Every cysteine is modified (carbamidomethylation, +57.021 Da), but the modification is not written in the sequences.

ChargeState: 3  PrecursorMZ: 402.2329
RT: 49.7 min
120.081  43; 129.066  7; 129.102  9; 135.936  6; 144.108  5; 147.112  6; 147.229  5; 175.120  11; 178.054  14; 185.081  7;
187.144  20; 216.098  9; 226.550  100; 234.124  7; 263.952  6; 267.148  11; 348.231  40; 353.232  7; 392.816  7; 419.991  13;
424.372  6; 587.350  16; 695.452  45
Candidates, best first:
* TNFFPVRVPK 90%
Mods: none
Chemical formula: C58H89N15O13
Monoisotopic mass: 1203.6764 Da
Explained intensity: 40%
Backbone bonds with an ion: 3 of 9
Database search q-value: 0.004
Precursor neutral mass: 1203.677 Da
Residues whose order the peaks leave open: T1-N2, P5-P9
Annotation:
120.081  43 <imm F>; 129.066  7 <?>; 129.102  9 <y1-H2O>; 135.936  6 <?>; 144.108  5 <?>; 147.112  6 <y1>; 147.229  5 <?>; 175.120  11 <?>; 178.054  14 <?>; 185.081  7 <?>;
187.144  20 <?>; 216.098  9 <b2>; 226.550  100 <?>; 234.124  7 <?>; 263.952  6 <?>; 267.148  11 <?>; 348.231  40 <y6^2>; 353.232  7 <int PVR>; 392.816  7 <?>; 419.991  13 <?>;
424.372  6 <?>; 587.350  16 <?>; 695.452  45 <y6>

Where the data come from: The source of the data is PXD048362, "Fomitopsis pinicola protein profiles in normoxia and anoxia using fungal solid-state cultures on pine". The sample was sourced from Fomitopsis pinicola. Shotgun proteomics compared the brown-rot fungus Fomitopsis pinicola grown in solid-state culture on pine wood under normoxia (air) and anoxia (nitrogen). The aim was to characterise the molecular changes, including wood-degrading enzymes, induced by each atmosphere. The peptides come from proteins digested with trypsin. Instrument of acquisition: Orbitrap Exploris 480.